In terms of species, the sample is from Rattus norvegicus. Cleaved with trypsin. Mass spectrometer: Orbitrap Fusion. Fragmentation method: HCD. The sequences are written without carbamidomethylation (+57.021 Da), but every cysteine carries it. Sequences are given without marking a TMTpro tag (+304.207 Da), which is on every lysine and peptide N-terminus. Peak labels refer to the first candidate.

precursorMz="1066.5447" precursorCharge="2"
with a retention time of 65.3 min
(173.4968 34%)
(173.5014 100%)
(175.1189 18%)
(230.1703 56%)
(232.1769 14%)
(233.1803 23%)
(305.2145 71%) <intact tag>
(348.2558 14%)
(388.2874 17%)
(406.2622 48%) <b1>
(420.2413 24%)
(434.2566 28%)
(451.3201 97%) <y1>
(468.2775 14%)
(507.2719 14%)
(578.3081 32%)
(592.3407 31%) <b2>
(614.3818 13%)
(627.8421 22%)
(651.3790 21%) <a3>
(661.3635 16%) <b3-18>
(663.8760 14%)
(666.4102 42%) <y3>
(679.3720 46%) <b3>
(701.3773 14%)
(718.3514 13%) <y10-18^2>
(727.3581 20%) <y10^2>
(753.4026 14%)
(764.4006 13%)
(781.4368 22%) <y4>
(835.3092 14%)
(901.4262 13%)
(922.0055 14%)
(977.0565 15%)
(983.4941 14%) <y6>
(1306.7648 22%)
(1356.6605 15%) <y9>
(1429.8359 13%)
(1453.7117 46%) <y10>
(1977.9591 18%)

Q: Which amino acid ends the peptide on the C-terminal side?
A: Lysine, K.

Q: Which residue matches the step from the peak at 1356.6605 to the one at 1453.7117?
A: gap=97.0512; residue=proline (P); residue mass=97.0528

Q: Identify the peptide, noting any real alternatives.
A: TWSPPFESDDSQK
Conf.: 99%

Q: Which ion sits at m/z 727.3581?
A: You are looking at y10^2 at m/z 727.3581, which corresponds to the last 10 residues (PPFESDDSQK), charge 2+.